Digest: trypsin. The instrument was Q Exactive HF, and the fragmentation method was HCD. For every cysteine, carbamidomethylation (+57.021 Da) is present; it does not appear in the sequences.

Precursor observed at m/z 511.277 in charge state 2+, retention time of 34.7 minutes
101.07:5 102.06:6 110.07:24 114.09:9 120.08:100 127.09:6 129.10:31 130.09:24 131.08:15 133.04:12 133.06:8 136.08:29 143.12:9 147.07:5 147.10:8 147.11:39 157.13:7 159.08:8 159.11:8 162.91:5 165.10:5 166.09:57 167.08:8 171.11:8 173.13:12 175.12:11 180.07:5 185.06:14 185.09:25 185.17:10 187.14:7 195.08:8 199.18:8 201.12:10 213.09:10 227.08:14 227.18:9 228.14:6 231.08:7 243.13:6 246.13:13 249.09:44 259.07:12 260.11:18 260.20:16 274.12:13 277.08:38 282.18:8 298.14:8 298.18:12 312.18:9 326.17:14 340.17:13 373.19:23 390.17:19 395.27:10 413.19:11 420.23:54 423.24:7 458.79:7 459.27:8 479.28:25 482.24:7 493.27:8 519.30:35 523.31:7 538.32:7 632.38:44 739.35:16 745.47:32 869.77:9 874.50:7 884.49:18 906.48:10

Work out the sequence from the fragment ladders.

The precursor sits at m/z 511.277 with charge 2+, so the neutral mass is 1020.539 Da.

y ladder from the C-terminus, baseline water + proton = 19.018:
y1 147.11: +128.09 = K
y2 260.20: +113.09 = L/I
y3 420.23: +160.03 = C(+57.02)
y4 519.30: +99.07 = V
y5 632.38: +113.08 = L/I
y6 745.47: +113.09 = L/I
y7 874.50: +129.03 = E
Subtracting the last y ion from MH+: 147.05 = M(+15.99)

b ladder, read from the N-terminal end, beginning with a proton (1.007):
b2 277.08: +276.07 = a gap that may be E + M(+15.99) (this step gives no order)
b3 390.17: +113.09 = L/I

Assigned peptide M[Oxidation]EILVCIK, theoretical mass 1020.535 Da. Note that the steps do not separate L from I.

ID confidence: 99%
Fragment annotation: immonium E at 102.06 | y1-H2O at 129.10 | y1-NH3 at 130.09 | immonium C(cam) at 133.04 | y1 at 147.11 | b2-CH4SO at 213.09 | a2 at 249.09 | b2-H2O at 259.07 | y2 at 260.20 | b2 at 277.08 | b3-CH4SO at 326.17 | int LVC at 373.19 | b3 at 390.17 | y3 at 420.23 | precursor-CH4SO²⁺ at 479.28 | y4 at 519.30 | y5 at 632.38 | y6 at 745.47 | y7 at 874.50